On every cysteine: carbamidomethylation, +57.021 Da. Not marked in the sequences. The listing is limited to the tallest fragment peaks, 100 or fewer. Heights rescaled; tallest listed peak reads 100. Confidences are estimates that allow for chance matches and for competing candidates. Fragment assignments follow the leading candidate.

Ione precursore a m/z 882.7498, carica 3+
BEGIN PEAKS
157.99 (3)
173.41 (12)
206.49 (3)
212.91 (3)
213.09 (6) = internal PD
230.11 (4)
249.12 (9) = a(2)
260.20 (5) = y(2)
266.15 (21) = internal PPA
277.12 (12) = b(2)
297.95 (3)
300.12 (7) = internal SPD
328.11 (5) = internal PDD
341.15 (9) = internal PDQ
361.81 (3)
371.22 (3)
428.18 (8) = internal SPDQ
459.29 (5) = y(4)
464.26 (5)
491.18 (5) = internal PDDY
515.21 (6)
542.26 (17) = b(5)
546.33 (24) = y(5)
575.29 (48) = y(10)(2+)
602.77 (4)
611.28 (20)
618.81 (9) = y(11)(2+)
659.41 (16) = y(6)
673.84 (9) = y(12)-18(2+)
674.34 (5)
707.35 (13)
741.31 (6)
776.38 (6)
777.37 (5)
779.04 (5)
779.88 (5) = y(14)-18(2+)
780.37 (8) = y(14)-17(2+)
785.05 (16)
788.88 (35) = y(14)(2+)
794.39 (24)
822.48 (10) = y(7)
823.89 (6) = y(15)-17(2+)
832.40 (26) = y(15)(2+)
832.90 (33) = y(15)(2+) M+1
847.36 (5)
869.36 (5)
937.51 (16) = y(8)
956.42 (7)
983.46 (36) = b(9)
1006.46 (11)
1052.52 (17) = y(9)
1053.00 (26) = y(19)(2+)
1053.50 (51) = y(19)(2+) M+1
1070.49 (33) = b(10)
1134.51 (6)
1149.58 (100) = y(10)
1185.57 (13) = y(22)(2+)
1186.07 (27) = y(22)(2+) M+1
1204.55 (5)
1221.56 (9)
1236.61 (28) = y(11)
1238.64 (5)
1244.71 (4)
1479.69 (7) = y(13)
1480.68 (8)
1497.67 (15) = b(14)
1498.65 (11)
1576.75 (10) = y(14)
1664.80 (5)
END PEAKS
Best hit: FEPPAPTGWSPDQSPDDYISAQLK (very high, 99%)
Chemical formula: C120H172N28O40; Error: -0.4 ppm; Intensity explained: 76%; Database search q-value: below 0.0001; Organism: Ferrimicrobium acidiphilum

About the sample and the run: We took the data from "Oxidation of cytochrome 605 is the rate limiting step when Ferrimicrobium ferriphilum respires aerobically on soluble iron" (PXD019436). The sample derives from Ferrimicrobium acidiphilum DSM 19497. Conditions of this sample: strain: DSM 19497; material: cells. Proteolytic enzyme: trypsin. Instrument used: Orbitrap Fusion. Fragmentation used: HCD.